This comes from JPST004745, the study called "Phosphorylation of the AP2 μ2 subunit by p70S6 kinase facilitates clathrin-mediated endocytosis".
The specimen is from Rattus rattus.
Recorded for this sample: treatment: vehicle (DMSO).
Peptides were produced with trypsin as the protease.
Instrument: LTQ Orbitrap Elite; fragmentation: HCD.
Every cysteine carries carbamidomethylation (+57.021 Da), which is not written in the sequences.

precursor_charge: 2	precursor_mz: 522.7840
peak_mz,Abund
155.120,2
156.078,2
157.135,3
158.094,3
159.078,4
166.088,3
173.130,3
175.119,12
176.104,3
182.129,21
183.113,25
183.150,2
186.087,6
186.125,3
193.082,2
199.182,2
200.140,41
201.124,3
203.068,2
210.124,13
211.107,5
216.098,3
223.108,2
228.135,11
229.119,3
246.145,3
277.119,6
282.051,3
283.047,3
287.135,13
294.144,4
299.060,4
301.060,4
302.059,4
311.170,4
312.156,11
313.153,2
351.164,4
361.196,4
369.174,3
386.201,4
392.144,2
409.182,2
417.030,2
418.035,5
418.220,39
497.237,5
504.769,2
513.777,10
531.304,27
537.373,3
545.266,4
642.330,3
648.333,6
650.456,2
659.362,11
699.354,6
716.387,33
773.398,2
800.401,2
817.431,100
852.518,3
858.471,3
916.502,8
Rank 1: QVTGQIGWR
Posterior probability: 99%
Modified residues: none
Formula: C46H73N15O13
Calculated mass: 1043.5512 Da
Explained intensity: 76%
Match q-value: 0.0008
Observed mass: 1043.553 Da
Order not fixed by the main ion series: none
Assigned peaks: {"y1": 175.119, "y2": 361.196, "y3": 418.220, "y4": 531.304, "y5": 659.362, "y6": 716.387, "y7": 817.431, "y8": 916.502, "b2": 228.135, "b4": 386.201, "y1-NH3": 158.094, "y5-NH3": 642.330, "y6-NH3": 699.354, "y7-NH3": 800.401, "b2-H2O": 210.124, "b2-NH3": 211.107, "b3-H2O": 311.170, "b3-NH3": 312.156, "b4-NH3": 369.174, "b5-NH3": 497.237, "a2": 200.140, "precursor-H2O++": 513.777, "internal-TG": 159.078, "internal-VT-CO": 173.130, "internal-VT-H2O": 183.113, "internal-GQ": 186.087, "internal-VT": 201.124, "internal-TGQ": 287.135}